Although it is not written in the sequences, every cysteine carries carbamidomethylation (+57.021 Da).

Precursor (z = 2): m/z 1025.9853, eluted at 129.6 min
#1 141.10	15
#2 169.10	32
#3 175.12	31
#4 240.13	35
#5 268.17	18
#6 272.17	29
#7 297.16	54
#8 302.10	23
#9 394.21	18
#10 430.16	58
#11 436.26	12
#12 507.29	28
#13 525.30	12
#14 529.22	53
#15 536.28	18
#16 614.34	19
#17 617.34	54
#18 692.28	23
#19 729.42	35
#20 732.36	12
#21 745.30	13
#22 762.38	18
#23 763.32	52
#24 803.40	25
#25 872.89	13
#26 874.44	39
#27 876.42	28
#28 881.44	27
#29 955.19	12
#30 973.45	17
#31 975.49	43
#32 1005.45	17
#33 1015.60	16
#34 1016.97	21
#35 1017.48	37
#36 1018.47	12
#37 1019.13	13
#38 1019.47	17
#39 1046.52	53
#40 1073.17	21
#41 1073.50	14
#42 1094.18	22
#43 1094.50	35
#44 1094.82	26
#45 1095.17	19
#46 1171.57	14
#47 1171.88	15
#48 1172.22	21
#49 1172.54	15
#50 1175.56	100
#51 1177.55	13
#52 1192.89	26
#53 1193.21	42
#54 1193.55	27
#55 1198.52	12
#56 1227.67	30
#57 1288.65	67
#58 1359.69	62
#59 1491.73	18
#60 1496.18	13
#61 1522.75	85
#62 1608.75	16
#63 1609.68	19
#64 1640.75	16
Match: DGEQVYAIEATAADGEQKR, very strong
Mods: none; Molecular formula: C85H135N25O34; Calculated mass: 2049.9603 Da; Bond coverage: 13 of 18
Annotated peaks: {"y1": 175.12, "b3": 302.10, "b4": 430.16, "b5": 529.22, "y5": 617.34, "b6": 692.28, "y6": 732.36, "b7": 763.32, "y7": 803.40, "y8": 874.44, "b8": 876.42, "y9": 975.49, "b9": 1005.45, "precursor-NH3^2": 1017.48, "y10": 1046.52, "y11": 1175.56, "y12": 1288.65, "y13": 1359.69, "y14": 1522.75}

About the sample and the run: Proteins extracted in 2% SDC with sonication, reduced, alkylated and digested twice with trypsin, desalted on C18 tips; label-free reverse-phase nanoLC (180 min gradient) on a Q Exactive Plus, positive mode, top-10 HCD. Sample conditions: organism: Synechococcus; treatment: cyanophage infection. Proteolysis was carried out with trypsin. Ion dissociation was performed by HCD.